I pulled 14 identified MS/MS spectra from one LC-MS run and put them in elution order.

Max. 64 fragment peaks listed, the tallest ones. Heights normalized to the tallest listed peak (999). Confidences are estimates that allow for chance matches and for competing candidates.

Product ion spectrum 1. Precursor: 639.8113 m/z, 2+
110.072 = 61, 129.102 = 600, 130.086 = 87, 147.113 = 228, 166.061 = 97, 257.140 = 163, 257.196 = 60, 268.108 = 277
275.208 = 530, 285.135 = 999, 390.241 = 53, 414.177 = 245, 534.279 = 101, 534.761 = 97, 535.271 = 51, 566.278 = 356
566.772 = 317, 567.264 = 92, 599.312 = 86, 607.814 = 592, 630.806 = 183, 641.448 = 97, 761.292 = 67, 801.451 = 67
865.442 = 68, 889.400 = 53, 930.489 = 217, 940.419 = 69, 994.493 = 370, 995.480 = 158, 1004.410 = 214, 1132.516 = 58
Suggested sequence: FHEM(ox)AEKDKK, 99%
Theoretical neutral mass: 1277.6074 Da; Error: +0.5 ppm; Share of listed intensity explained: 81%
Marked peaks: immonium H (110.072), y1-H2O (129.102), y1-NH3 (130.086), y1 (147.113), a2 (257.140), y2-H2O (257.196), y2 (275.208), b2 (285.135), y3 (390.241), b3 (414.177), y9-CH4SO 2+ (534.279), y9 2+ (566.278), parent-CH4SO 2+ (607.814), parent-H2O 2+ (630.806), b6 (761.292), y7-CH4SO (801.451), y7 (865.442), b7 (889.400), y8-CH4SO (930.489), b8-CH4SO (940.419), y8 (994.493), b8 (1004.410), b9 (1132.516)

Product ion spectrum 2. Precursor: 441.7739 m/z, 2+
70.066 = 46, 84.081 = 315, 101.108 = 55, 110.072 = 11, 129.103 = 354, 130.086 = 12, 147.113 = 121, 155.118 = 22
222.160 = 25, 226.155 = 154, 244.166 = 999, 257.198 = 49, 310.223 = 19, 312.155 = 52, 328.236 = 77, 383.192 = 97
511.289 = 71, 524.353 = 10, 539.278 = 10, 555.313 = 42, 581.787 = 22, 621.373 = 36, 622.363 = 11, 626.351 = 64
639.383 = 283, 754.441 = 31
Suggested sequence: KKAPVDPK, 99%
Theoretical neutral mass: 881.5335 Da; Error: -0.2 ppm; Share of listed intensity explained: 95%; Organism: Nasonia vitripennis
Marked peaks: immonium P (70.066), immonium K-NH3 (84.081), a1 (101.108), y1-H2O (129.103), y1-NH3 (130.086), y1 (147.113), y2-H2O (226.155), y2 (244.166), b2 (257.198), b3-H2O (310.223), int(PVD) (312.155), b3 (328.236), int(APVD) (383.192), b5 (524.353), y5 (555.313), b6-H2O (621.373), b6-NH3 (622.363), y6 (626.351), b6 (639.383), y7 (754.441)

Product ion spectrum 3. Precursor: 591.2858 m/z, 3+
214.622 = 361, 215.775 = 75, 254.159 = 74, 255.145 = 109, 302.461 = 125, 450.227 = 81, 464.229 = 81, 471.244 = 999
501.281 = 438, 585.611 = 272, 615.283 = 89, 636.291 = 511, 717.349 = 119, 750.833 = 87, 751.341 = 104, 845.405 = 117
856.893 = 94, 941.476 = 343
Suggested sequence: RRDENQQQTDTQPR, 90%
Theoretical neutral mass: 1770.8357 Da; Error: -0.1 ppm; Share of listed intensity explained: 56%
Marked peaks: b3 2+ (214.622), y2-H2O (254.159), y2-NH3 (255.145), b7 2+ (464.229), y4 (501.281), parent-NH3 3+ (585.611), b10 2+ (636.291), y6 (717.349), b12 2+ (750.833), b12 2+ isotope (751.341), y7 (845.405)

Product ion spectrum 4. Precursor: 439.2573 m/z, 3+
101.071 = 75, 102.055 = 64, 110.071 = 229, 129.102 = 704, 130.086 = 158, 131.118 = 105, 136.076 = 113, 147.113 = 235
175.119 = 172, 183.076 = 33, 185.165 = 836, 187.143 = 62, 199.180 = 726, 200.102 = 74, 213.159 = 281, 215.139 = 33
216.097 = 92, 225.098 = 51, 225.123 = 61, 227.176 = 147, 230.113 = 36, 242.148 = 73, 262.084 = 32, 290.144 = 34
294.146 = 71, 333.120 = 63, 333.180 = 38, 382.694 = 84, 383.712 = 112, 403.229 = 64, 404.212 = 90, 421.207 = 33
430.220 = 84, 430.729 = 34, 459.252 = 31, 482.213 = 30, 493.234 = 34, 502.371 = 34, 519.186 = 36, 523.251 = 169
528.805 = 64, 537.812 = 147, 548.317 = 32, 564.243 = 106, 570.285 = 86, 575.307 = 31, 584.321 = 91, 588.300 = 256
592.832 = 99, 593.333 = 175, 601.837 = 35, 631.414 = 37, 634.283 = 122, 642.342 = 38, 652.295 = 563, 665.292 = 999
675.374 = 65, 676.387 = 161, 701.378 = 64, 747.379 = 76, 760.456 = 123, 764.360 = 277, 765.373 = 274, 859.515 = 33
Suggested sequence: IQTNVEEVKKK, 90%
Theoretical neutral mass: 1314.7507 Da; Error: -0.5 ppm; Share of listed intensity explained: 22%
Marked peaks: immonium Q (101.071), immonium E (102.055), y1-H2O (129.102), y1-NH3 (130.086), y1 (147.113), b2-NH3 (225.123), b2 (242.148), y4 (502.371), y9-H2O 2+ (528.805), y9 2+ (537.812), y10-H2O 2+ (592.832), y10-NH3 2+ (593.333), y10 2+ (601.837), y5 (631.414), y6 (760.456)

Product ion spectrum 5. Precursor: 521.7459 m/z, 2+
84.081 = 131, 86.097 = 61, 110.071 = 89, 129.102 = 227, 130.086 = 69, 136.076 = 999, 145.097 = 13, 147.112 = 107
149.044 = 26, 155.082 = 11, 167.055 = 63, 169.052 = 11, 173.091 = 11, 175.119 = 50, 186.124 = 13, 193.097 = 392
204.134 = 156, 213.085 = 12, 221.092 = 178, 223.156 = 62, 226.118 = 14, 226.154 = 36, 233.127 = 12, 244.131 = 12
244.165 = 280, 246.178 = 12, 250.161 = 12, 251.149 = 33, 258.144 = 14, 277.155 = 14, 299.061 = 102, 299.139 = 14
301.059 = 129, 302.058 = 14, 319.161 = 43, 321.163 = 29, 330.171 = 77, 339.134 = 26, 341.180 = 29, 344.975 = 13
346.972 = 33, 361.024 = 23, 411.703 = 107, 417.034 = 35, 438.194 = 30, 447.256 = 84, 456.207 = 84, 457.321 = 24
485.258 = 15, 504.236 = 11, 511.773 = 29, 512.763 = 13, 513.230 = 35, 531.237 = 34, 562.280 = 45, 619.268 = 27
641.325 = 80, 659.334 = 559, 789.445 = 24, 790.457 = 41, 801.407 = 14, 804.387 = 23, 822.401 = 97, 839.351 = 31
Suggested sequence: GYYPDKDGK, 99%
Theoretical neutral mass: 1041.4767 Da; Error: +0.5 ppm; Share of listed intensity explained: 71%; Organism: Nasonia vitripennis
Marked peaks: immonium K-NH3 (84.081), y1-H2O (129.102), y1-NH3 (130.086), immonium Y (136.076), y1 (147.112), y2-H2O (186.124), a2 (193.097), y2 (204.134), int(PD) (213.085), b2 (221.092), int(DK) (244.131), y3 (319.161), y6-H2O 2+ (321.163), y6 2+ (330.171), int(PDK) (341.180), y7 2+ (411.703), y4 (447.256), int(PDKD) (456.207), parent-NH3 2+ (513.230), y5 (562.280), y6-H2O (641.325), y6 (659.334), y7-H2O (804.387), y7 (822.401), b7 (839.351)

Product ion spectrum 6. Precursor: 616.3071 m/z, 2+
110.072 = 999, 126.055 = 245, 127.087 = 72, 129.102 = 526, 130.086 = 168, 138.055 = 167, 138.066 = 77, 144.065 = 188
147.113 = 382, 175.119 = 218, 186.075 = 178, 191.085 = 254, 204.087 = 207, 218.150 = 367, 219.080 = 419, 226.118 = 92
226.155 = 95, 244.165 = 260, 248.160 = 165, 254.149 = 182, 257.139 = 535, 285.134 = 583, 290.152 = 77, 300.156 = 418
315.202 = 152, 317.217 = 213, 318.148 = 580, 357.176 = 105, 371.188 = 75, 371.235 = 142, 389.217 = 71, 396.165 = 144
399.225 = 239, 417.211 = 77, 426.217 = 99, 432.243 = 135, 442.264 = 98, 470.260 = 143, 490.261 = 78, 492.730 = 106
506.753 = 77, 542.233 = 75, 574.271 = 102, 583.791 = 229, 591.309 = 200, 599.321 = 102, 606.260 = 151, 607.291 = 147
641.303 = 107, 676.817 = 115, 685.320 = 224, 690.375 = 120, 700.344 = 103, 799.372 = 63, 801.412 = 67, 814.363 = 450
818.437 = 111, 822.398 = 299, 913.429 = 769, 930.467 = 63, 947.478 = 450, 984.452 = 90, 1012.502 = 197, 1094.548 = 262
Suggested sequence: HFEQVTGNATK, 99%
Theoretical neutral mass: 1230.5993 Da; Error: +0.3 ppm; Share of listed intensity explained: 38%
Marked peaks: immonium H (110.072), y1-H2O (129.102), y1-NH3 (130.086), y1 (147.113), y2 (248.160), a2 (257.139), b2 (285.134), int(EQV) (357.176), b3-H2O (396.165), y5 (490.261), b9 2+ (492.730), b4 (542.233), y6 (591.309), b5 (641.303), y7 (690.375), b7 (799.372), y8-NH3 (801.412), y8 (818.437), y9 (947.478), b9 (984.452), y10 (1094.548)
Probably mixed in: M(ox)AVVEC(cam)VNHR, charge 2, m/z 615.79; its peaks: y1 (175.119), b2 (219.080), b3 (318.148), y3 (426.217), y5 (685.320), y6 (814.363), y7 (913.429), y8 (1012.502)

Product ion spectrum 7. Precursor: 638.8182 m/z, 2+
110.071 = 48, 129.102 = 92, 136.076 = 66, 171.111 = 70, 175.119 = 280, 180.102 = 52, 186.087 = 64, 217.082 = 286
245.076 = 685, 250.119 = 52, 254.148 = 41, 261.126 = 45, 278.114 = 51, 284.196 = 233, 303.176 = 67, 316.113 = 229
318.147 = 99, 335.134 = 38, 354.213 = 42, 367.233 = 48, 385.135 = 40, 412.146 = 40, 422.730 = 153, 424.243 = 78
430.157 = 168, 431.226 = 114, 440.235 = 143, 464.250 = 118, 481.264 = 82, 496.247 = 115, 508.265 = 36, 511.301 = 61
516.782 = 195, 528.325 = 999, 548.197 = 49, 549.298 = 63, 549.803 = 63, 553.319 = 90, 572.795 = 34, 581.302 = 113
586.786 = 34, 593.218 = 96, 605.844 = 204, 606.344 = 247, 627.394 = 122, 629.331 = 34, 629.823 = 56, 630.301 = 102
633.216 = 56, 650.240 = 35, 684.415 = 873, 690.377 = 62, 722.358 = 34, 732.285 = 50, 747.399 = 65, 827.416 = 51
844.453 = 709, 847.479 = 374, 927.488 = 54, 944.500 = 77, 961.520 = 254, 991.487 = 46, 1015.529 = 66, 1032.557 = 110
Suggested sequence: DEANYGVPQKR, 99%
Theoretical neutral mass: 1275.6208 Da; Error: +0.8 ppm; Share of listed intensity explained: 64%; Organism: Nasonia vitripennis
Marked peaks: immonium Y (136.076), y1 (175.119), int(AN) (186.087), a2 (217.082), b2 (245.076), int(NY-CO) (250.119), int(GVP) (254.148), int(NY) (278.114), b3 (316.113), int(NYG) (335.134), int(PQK) (354.213), b4-H2O (412.146), y7 2+ (424.243), b4 (430.157), y8 2+ (481.264), y9-NH3 2+ (508.265), y4-NH3 (511.301), y9 2+ (516.782), y4 (528.325), y10-NH3 2+ (572.795), y10 2+ (581.302), b5 (593.218), y5 (627.394), parent-NH3 2+ (630.301), b6-NH3 (633.216), b6 (650.240), y6 (684.415), b7-NH3 (732.285), y7 (847.479), y8-NH3 (944.500), y8 (961.520), y9-NH3 (1015.529), y9 (1032.557)
Probably mixed in: IGIM(ox)PGHIHQR, charge 2, m/z 637.84; its peaks: b2 (171.111), b3 (284.196), y2 (303.176), y3 (440.235), y4 (553.319), y5 (690.377), y6 (747.399), y7 (844.453), y8 (991.487)

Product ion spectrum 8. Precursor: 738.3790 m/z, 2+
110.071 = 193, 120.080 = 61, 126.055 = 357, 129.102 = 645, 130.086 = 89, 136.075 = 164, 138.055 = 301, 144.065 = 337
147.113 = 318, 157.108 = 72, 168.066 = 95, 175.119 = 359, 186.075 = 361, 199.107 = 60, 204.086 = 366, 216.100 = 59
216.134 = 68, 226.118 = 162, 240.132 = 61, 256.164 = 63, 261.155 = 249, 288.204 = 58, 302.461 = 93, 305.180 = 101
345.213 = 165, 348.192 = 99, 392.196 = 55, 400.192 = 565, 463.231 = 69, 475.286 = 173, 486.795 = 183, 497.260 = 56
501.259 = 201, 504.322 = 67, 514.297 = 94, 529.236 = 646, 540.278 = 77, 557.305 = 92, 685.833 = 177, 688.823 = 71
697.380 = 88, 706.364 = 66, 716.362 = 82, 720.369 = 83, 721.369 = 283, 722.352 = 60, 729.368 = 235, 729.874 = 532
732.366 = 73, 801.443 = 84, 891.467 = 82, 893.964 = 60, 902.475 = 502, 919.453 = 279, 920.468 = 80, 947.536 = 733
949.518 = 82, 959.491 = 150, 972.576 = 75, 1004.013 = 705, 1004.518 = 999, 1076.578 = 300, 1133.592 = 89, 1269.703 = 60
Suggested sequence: RQDEPPPVPPTSR, 90%
Theoretical neutral mass: 1474.7528 Da; Error: -6.4 ppm; Share of listed intensity explained: 30%; Organism: Nasonia vitripennis
Marked peaks: y1-H2O (157.108), y1 (175.119), b3 (400.192), b4 (529.236), y5-NH3 (540.278), y5 (557.305), parent-H2O 2+ (729.368), parent-NH3 2+ (729.874), a8 (891.467), b8 (919.453), y9 (947.536), y10 (1076.578)

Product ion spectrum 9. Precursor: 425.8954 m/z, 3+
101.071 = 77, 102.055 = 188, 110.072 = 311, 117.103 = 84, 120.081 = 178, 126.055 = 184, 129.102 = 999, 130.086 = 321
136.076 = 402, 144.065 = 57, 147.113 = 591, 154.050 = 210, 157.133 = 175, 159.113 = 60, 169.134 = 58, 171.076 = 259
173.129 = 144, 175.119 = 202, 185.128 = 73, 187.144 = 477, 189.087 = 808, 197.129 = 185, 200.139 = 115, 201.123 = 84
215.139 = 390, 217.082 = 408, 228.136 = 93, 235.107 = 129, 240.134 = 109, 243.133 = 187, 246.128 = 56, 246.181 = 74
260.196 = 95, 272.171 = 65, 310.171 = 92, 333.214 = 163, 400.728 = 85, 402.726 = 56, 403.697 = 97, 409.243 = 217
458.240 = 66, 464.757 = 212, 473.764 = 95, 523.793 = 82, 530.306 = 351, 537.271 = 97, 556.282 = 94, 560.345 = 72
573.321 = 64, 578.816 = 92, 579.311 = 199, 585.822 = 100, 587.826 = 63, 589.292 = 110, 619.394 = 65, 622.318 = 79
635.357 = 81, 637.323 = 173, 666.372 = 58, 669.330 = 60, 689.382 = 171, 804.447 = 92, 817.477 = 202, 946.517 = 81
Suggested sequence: SELEKENISVK, 90%
Theoretical neutral mass: 1274.6718 Da; Error: -5.8 ppm; Share of listed intensity explained: 50%
Marked peaks: immonium E (102.055), y1-H2O (129.102), y1-NH3 (130.086), y1 (147.113), a2 (189.087), y4-NH3 2+ (215.139), b2 (217.082), y2 (246.181), y3 (333.214), y7-NH3 2+ (400.728), y7 2+ (409.243), y8-H2O 2+ (464.757), y8 2+ (473.764), y9 2+ (530.306), b10-H2O 2+ (556.282), y5 (560.345), y10-H2O 2+ (585.822), y6 (689.382), y7 (817.477), y8 (946.517)

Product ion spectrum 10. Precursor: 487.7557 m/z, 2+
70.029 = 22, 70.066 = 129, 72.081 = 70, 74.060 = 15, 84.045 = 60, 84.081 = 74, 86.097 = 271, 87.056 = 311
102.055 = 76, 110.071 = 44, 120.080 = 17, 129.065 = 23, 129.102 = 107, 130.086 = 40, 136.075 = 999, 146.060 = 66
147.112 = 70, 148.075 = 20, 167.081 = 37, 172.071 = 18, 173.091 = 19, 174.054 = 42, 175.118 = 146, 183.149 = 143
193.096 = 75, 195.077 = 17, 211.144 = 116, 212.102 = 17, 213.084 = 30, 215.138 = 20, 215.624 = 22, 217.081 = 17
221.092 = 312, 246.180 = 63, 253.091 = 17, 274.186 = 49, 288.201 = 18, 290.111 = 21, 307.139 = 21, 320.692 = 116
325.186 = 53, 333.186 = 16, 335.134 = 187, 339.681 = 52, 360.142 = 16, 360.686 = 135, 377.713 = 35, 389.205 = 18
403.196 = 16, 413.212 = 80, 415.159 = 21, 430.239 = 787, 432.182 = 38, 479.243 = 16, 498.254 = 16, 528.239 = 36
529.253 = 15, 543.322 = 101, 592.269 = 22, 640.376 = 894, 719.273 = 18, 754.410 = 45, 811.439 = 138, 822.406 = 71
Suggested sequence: YGNPLPSAR, 99%
Theoretical neutral mass: 973.4981 Da; Error: -1.3 ppm; Share of listed intensity explained: 78%
Marked peaks: immonium P (70.066), immonium L/I (86.097), immonium N (87.056), immonium Y (136.075), int(GN) (172.071), y1 (175.118), int(PL-CO) (183.149), a2 (193.096), int(PL) (211.144), int(NP) (212.102), y4 2+ (215.624), b2 (221.092), a3 (307.139), y6 2+ (320.692), int(NPL) (325.186), y3 (333.186), b3 (335.134), y7 2+ (377.713), y4-NH3 (413.212), b4-NH3 (415.159), y4 (430.239), b4 (432.182), parent-NH3 2+ (479.243), b5-NH3 (528.239), y5 (543.322), y6 (640.376), y8 (811.439)

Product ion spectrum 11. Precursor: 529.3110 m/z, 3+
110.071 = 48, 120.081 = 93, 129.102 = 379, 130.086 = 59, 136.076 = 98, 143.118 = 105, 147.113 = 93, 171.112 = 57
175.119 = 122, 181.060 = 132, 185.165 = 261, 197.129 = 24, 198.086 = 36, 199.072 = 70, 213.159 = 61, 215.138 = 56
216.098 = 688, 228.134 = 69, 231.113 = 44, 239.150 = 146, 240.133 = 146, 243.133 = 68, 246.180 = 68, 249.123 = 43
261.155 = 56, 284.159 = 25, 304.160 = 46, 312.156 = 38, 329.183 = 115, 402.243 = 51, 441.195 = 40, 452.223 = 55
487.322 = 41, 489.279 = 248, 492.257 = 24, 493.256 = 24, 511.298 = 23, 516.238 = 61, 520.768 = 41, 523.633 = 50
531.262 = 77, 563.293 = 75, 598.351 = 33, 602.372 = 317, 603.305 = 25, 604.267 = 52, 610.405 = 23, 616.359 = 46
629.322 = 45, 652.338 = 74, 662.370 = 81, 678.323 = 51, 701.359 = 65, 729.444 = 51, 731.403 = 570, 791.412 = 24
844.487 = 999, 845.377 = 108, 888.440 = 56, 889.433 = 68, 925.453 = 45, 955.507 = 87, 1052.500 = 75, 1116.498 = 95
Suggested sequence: QKLTEKELELLNK, 90%
Theoretical neutral mass: 1584.9087 Da; Error: +1.6 ppm; Share of listed intensity explained: 17%; Organism: Nasonia vitripennis
Marked peaks: b2-H2O 2+ (120.081), y1-H2O (129.102), y1-NH3 (130.086), y1 (147.113), b2-H2O (239.150), b2-NH3 (240.133), y2 (261.155), y4 (487.322), parent-NH3 3+ (523.633), y5-H2O (598.351), y5 (616.359), y6 (729.444)
Probably mixed in: SQLELSQVR, charge 2, m/z 530.29; its peaks: y1 (175.119), b2 (216.098), b3 (329.183), y3 (402.243), y4 (489.279), y6 (731.403), y7 (844.487)

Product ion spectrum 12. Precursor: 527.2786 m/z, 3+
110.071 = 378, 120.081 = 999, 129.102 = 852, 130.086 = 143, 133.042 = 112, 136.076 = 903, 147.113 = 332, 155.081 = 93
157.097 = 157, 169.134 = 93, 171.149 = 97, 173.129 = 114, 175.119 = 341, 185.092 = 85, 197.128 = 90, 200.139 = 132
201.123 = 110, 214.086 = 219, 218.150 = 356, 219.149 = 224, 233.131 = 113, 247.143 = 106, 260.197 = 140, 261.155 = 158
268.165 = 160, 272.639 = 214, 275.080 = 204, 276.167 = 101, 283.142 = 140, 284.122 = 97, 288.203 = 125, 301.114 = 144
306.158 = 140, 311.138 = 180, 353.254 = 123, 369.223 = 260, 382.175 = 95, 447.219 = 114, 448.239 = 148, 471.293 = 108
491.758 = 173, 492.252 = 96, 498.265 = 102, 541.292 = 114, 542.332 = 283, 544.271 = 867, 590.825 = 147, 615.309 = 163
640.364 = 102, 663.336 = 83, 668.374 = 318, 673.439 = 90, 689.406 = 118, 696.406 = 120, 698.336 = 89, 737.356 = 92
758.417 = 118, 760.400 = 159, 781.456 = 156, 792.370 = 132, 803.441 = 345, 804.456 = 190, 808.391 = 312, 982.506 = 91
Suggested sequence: DGQVVVSHDQNLLR, 99%
Theoretical neutral mass: 1578.8114 Da; Error: +1.6 ppm; Share of listed intensity explained: 15%
Marked peaks: immonium H (110.071), y1 (175.119), y2 (288.203), b3 (301.114), b4-H2O (382.175), y7 2+ (448.239), y8 2+ (491.758), y9 2+ (541.292), y10 2+ (590.825), y11 2+ (640.364), y6 (758.417), y8 (982.506)

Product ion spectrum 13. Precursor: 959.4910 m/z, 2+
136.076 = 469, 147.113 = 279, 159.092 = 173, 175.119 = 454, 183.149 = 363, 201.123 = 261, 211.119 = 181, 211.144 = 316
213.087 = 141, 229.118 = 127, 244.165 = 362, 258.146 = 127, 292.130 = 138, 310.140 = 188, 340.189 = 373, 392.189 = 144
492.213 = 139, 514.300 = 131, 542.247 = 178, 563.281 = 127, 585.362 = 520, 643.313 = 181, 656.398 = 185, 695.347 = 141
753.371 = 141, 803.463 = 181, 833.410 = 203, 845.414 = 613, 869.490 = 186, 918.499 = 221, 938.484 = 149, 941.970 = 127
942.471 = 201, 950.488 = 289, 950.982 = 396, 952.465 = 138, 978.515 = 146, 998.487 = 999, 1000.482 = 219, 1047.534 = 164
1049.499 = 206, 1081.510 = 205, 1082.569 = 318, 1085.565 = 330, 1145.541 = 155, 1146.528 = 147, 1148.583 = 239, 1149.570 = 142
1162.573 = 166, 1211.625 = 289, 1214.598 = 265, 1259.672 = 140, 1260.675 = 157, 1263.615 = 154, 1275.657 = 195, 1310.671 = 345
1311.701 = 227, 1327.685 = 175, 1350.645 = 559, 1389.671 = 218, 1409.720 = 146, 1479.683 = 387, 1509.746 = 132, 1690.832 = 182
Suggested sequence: ARESFIESELIYAYAR, 99%
Theoretical neutral mass: 1916.9632 Da; Error: +2.2 ppm; Share of listed intensity explained: 30%; Organism: Nasonia vitripennis
Marked peaks: immonium Y (136.076), y1 (175.119), b2-NH3 (211.119), y3-NH3 (392.189), y5 (643.313), b7 (833.410), y7 (869.490), parent-H2O 2+ (950.488), parent-NH3 2+ (950.982), b9 (1049.499), y9 (1085.565), b10-NH3 (1145.541), b10 (1162.573), y10 (1214.598), b11 (1275.657), y11-NH3 (1310.671), y11 (1327.685), b13 (1509.746), y14 (1690.832)
Probably mixed in: ETPLESDTEDFAPEIVK, charge 2, m/z 960.46; its peaks: y1 (147.113), y5 (585.362), y6 (656.398), y7 (803.463), y9 (1047.534), y10 (1148.583), y11 (1263.615), y12 (1350.645), y13 (1479.683)

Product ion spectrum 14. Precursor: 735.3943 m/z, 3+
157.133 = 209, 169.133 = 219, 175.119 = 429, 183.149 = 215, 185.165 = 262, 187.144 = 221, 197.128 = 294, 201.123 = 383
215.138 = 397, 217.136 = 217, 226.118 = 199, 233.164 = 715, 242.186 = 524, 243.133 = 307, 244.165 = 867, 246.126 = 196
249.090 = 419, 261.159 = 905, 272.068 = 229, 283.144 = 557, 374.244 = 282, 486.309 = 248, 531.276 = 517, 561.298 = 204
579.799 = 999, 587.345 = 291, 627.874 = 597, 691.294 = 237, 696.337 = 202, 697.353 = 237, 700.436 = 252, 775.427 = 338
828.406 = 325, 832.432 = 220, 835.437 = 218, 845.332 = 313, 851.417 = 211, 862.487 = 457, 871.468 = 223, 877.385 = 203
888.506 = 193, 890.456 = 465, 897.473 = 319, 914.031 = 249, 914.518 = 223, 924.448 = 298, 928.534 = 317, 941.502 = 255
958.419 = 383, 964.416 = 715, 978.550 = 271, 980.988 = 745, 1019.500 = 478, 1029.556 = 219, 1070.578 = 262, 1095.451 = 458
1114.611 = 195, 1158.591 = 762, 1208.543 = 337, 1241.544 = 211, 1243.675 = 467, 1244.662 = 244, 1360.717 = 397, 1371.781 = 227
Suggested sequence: M(ox)TEAATVLKESVDILTLEPK, 99%
Theoretical neutral mass: 2203.1658 Da; Error: -2.1 ppm; Share of listed intensity explained: 16%; Organism: Nasonia vitripennis
Marked peaks: y2 (244.165), b2 (249.090), y5 (587.345), b13 2+ (696.337), y6 (700.436), y17 2+ (914.031), y8 (928.534), y18 2+ (978.550), b19 2+ (1029.556), y11 (1243.675), y12 (1371.781)
Probably mixed in: LFLMSWC(cam)PDTAK, charge 2, m/z 734.85; its peaks: b2 (261.159), b3 (374.244), y5 (531.276), y7 (877.385), y8 (964.416), y10 (1208.543)

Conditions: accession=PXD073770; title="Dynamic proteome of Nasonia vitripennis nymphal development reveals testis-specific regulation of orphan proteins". Species of origin: Nasonia vitripennis. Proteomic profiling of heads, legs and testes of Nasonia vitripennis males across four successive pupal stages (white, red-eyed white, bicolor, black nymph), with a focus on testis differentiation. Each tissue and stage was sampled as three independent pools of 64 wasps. Proteins were subjected to digestion with trypsin. MS used: Q Exactive HF.